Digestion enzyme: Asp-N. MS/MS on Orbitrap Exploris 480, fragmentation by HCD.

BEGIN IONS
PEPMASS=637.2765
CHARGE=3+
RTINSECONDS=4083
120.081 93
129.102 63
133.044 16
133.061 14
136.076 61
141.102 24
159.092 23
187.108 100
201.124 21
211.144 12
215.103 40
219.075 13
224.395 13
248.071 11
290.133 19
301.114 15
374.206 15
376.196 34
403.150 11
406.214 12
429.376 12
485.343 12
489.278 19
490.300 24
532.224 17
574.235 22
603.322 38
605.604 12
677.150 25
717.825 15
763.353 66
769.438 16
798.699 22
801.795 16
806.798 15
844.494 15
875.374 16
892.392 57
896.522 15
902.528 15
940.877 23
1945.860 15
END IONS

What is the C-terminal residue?
Asparagine (N).

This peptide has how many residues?
Length: 16 residues.

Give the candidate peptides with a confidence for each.
DVMWQDGSVEC[+57.0215]NIRSN (confident)

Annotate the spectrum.
133.044 = Imm-C(cam), 133.061 = y1, 159.092 = Imm-W, 187.108 = a2, 215.103 = b2, 301.114 = int QDG, 376.196 = y3, 489.278 = y4, 532.224 = b4, 603.322 = y5, 763.353 = y6, 875.374 = y7-NH3, 892.392 = y7